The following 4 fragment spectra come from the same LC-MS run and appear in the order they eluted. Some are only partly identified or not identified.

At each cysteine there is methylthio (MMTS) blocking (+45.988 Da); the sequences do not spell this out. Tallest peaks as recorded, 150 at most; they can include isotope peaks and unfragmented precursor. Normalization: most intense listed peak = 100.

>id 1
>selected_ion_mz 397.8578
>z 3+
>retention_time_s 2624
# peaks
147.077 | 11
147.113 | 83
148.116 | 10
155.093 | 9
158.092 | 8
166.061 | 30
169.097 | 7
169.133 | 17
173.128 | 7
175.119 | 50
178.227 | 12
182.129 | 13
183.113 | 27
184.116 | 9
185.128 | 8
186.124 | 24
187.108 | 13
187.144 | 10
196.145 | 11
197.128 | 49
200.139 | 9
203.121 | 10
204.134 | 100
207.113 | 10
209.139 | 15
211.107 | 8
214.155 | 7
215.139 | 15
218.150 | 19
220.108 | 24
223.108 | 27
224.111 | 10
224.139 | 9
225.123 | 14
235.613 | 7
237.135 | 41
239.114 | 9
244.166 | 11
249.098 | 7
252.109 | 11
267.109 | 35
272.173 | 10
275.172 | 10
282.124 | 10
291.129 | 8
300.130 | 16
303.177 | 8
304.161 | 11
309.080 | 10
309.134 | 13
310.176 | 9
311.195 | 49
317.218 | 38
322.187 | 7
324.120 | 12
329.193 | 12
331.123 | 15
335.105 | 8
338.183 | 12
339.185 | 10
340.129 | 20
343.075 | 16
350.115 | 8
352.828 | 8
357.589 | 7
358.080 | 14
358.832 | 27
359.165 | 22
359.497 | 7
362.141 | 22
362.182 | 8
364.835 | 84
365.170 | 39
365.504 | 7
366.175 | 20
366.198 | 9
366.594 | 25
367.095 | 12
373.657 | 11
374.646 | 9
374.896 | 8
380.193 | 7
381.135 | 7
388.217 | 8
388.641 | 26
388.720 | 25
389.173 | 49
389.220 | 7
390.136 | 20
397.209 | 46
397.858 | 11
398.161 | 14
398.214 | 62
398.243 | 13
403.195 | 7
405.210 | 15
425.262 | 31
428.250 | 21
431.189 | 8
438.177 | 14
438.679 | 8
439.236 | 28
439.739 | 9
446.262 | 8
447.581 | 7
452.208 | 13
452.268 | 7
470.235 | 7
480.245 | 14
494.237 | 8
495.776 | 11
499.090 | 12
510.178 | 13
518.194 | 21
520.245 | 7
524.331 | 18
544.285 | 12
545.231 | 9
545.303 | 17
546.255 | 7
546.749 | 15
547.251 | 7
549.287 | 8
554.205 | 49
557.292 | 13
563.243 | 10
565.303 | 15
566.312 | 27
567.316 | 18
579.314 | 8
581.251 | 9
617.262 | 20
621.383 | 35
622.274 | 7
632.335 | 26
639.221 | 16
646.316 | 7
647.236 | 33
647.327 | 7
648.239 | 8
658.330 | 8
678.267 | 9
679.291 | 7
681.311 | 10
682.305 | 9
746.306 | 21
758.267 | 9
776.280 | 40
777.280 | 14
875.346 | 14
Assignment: VHELNEEIGK + an aluminium ion in place of three protons (+23.958 Da) (site open)
Confidence in the match: good
Ions assigned: y1 = 147.11, y2 = 204.13, y3 = 317.22, y4 = 446.26, y9^2 = 546.75, y9^3 = 364.84, b2 = 237.14, b3 = 390.14, b5 = 617.26, b5^2 = 309.13, b6 = 746.31, b6^2 = 373.66, b7 = 875.35, b7^2 = 438.18, y2-18 = 186.12, y2-17 = 187.11, y4-18 = 428.25, y5-18 = 557.29, b5-18^2 = 300.13, a2 = 209.14, a3 = 362.14, prec^3 = 397.86, E[+23.9581]LN internal = 381.14, E[+23.9581]LNE internal = 510.18, HE[+23.9581]LN internal = 518.19, y1 iso1 = 148.12, y9^3 iso1 = 365.17, y9^3 iso2 = 365.50, b7^2 iso1 = 438.68, y9^2 iso1 = 547.25

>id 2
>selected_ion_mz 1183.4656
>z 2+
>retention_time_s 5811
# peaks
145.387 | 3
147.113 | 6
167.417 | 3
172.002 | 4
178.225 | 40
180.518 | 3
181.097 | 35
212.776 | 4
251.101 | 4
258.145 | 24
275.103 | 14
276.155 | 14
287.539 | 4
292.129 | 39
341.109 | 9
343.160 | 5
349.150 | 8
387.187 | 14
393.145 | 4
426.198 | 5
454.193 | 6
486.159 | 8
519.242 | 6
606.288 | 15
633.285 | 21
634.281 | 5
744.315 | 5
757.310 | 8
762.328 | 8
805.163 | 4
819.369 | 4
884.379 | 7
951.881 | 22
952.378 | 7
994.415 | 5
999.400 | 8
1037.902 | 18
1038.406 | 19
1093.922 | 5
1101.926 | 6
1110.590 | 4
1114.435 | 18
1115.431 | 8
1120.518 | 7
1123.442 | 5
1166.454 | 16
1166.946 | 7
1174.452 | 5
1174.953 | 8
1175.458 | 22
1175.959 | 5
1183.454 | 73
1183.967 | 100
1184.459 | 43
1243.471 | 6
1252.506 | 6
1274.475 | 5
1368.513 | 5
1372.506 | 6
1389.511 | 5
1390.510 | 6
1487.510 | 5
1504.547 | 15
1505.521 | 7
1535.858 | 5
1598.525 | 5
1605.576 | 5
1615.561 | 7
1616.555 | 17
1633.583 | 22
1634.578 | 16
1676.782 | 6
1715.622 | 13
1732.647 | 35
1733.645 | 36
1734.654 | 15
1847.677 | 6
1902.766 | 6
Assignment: YQGDGIVEDDEETMENNEEK + a sodium ion in place of a proton (+21.982 Da) (site open)
Confidence in the match: good
Protein: Bcl-2-associated transcription factor 1 (Bclaf1, Q8K019)
Ions assigned: y1 = 147.11, y2 = 276.16, y4 = 519.24, y5 = 633.29, y6 = 762.33, y8 = 994.42, y10 = 1252.51, y11 = 1389.51, y12 = 1504.55, y13 = 1633.58, y14 = 1732.65, y16 = 1902.77, y16^2 = 951.88, y18^2 = 1037.90, y19^2 = 1101.93, b2 = 292.13, b3 = 349.15, b6 = 634.28, b10 = 1114.44, b11 = 1243.47, b12 = 1372.51, b16 = 1847.68, y2-18 = 258.15, y3-18 = 387.19, y6-18 = 744.32, y12-17 = 1487.51, y13-18 = 1615.56, y13-17 = 1616.56, b2-17 = 275.10, b15-18 = 1715.62, a6 = 606.29, prec-18^2 = 1174.45, prec-17^2 = 1174.95, GDGI internal = 343.16, y16^2 iso1 = 952.38, y18^2 iso1 = 1038.41, b10 iso1 = 1115.43, prec-17^2 iso1 = 1175.46, prec-17^2 iso2 = 1175.96, y11 iso1 = 1390.51, y13 iso1 = 1634.58, y14 iso1 = 1733.65, y14 iso2 = 1734.65

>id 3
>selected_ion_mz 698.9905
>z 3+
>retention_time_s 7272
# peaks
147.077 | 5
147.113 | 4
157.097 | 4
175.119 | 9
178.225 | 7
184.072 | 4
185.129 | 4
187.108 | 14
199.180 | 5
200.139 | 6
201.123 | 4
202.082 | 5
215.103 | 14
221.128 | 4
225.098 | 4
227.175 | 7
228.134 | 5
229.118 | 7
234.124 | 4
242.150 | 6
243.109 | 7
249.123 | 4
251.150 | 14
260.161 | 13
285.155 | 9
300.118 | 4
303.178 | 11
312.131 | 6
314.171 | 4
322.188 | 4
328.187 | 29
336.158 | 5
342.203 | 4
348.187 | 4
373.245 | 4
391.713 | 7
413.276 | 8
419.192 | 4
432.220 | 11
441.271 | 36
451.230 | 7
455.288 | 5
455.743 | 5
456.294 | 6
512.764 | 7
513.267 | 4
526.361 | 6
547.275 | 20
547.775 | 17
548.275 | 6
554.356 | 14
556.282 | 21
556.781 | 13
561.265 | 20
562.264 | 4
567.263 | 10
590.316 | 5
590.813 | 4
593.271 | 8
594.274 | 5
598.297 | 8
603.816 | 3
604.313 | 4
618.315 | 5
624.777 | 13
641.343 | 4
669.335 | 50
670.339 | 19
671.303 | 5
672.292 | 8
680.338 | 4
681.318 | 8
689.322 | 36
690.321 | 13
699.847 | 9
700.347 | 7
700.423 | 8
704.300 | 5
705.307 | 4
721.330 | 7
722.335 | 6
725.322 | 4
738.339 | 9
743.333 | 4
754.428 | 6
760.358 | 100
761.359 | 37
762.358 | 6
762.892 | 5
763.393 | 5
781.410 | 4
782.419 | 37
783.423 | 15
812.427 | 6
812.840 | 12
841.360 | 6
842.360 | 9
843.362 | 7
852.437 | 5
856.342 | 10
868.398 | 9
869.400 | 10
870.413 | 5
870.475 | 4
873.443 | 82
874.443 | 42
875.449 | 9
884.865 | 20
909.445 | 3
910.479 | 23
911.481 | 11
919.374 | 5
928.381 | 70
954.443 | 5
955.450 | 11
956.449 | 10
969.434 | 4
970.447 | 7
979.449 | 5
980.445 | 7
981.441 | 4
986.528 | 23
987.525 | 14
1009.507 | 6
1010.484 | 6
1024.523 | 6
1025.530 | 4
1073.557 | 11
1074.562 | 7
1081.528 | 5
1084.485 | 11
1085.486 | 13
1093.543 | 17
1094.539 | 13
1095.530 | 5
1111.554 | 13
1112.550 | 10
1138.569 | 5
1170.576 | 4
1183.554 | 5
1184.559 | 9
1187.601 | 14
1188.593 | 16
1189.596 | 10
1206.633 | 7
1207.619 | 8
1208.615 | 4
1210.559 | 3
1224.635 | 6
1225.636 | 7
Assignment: N[+0.9840]LNHSLPSDFTFQNMNSK
Confidence in the match: tentative
Other possibilities: NLN[+0.9840]HSLPSDFTFQNMNSK (tentative)
Protein: Serine/threonine-protein kinase 38 (Stk38, Q91VJ4)
Ions assigned (first sequence): y1 = 147.11, y3 = 348.19, y5 = 593.27, y6 = 721.33, y7 = 868.40, b2 = 229.12, b6 = 680.34, b9 = 979.45, y6-17 = 704.30, b7-17 = 760.36, b13-17^2 = 743.33, a2 = 201.12, y5 iso1 = 594.27, y6-17 iso1 = 705.31, y6 iso1 = 722.34, b7-17 iso1 = 761.36, b7-17 iso2 = 762.36

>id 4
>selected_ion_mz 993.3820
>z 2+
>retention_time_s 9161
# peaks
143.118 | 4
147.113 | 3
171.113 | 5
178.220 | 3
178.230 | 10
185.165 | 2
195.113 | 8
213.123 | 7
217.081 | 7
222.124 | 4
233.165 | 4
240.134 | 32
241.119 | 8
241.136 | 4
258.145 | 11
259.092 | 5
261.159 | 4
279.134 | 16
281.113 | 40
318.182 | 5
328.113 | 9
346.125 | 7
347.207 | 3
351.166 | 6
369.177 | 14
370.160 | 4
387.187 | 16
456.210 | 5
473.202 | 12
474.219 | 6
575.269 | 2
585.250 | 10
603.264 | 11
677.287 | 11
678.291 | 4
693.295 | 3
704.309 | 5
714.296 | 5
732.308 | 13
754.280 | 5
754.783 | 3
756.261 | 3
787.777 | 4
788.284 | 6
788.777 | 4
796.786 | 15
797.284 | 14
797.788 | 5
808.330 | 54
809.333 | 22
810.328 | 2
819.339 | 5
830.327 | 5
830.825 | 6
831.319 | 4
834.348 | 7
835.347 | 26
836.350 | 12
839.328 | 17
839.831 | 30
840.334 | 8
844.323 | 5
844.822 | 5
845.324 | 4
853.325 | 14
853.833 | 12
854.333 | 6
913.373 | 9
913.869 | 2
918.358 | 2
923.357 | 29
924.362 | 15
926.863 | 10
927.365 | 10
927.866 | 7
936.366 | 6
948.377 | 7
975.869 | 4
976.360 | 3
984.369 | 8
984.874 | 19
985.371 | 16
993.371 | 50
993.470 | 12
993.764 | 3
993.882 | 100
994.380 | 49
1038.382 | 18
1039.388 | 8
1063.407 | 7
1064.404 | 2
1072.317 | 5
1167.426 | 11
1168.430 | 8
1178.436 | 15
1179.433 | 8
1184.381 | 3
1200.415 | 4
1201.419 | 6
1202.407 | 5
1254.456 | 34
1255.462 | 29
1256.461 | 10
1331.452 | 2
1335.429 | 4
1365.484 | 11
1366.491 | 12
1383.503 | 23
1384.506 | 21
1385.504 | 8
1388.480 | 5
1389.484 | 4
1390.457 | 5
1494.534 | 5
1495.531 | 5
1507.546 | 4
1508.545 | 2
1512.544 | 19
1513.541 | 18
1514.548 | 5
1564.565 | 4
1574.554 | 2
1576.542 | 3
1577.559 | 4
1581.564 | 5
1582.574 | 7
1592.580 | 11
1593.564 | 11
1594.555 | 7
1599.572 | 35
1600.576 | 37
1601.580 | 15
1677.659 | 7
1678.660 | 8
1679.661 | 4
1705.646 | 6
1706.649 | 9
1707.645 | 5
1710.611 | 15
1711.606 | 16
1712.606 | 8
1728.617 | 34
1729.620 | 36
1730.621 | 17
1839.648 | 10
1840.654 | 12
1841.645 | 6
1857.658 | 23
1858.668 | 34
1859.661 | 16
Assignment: not identified

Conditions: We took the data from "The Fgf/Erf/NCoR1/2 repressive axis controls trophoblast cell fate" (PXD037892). The biological source of the sample is Mus musculus. Conditions of this sample: strain: TSGFP trophoblast stem cell line; material: trophoblast stem cells; genotype: Tbl1x-3xFlag overexpression; treatment: PD0325901; dose: 3 µM; extract: anti-FLAG co-immunoprecipitation of nuclear extract, on-bead digest; method: Orbitrap Fusion Lumos. Proteolysis: trypsin. Note that fragmentation was by HCD.